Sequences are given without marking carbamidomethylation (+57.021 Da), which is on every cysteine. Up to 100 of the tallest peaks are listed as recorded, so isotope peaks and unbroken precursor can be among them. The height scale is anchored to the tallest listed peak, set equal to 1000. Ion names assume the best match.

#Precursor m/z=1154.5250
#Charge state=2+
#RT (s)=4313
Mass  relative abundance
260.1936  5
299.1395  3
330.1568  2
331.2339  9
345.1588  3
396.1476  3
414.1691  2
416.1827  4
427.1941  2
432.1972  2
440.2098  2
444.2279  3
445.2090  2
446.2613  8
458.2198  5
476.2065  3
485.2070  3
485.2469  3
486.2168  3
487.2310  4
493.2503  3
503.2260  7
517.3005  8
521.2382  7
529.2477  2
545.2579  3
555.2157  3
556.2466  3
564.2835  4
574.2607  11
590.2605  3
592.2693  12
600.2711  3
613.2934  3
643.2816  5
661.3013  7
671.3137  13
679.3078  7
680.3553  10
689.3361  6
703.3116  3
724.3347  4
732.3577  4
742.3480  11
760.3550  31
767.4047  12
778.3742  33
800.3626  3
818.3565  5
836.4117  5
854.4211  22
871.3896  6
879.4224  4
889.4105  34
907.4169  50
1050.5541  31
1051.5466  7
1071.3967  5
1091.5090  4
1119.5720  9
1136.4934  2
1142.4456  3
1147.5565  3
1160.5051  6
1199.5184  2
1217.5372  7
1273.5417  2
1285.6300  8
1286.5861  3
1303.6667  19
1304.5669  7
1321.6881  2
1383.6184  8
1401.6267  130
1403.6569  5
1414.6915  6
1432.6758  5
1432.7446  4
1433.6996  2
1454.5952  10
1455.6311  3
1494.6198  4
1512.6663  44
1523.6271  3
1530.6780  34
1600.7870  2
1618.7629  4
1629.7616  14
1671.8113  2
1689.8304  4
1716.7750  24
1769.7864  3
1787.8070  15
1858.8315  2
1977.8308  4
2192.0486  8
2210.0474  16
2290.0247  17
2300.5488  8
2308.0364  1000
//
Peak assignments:
260.19  y(2) +LK
331.23  y(3) +A
446.26  y(4) +D
517.30  y(5) +A
680.36  y(6) +Y
767.40  y(7) +S
854.42  y(8) +S
1050.55  y(10) +PV
1217.54  y(11) +S[+79.9663]
1304.57  y(12) +S
1401.63  y(13) +P
1530.68  y(14) +E
1629.76  y(15) +V
1716.78  y(16) +S
1787.81  y(17) +A
1858.83  y(18) +A
521.24  b(6)
592.27  b(7) +A
679.31  b(8) +S
778.37  b(9) +V
907.42  b(10) +E
1091.51  b(12) +PS
1454.60  b(15) +S[+79.9663]PV
1977.83  b(20)
836.41  y(8)-H2O
1119.57  y(11)-H3PO4
1199.52  y(11)-H2O
600.27  y(11)-H2O(2+)
1286.59  y(12)-H2O
1303.67  y(13)-H3PO4
1383.62  y(13)-H2O
1432.68  y(14)-H3PO4
1512.67  y(14)-H2O
1689.83  y(17)-H3PO4
1769.79  y(17)-H2O
345.16  b(4)-H2O
503.23  b(6)-H2O
574.26  b(7)-H2O
661.30  b(8)-H2O
760.36  b(9)-H2O
889.41  b(10)-H2O
1160.51  b(13)-H3PO4
1523.63  b(16)-H2O
879.42  a(10)
2308.04  parent
Peptide: FGASSAASVEPSS[+79.9663]PVSSYADALK
Match confidence: moderate
Other possibilities: FGASSAASVEPS[+79.9663]SPVSSYADALK (very weak)
The doubt is over which residue is modified.
Measured neutral mass: 2307.035 Da

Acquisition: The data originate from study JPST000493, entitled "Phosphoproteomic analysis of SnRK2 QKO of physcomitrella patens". Sample details: organism: Physcomitrella patens. Protease: trypsin. Run on TripleTOF 5600.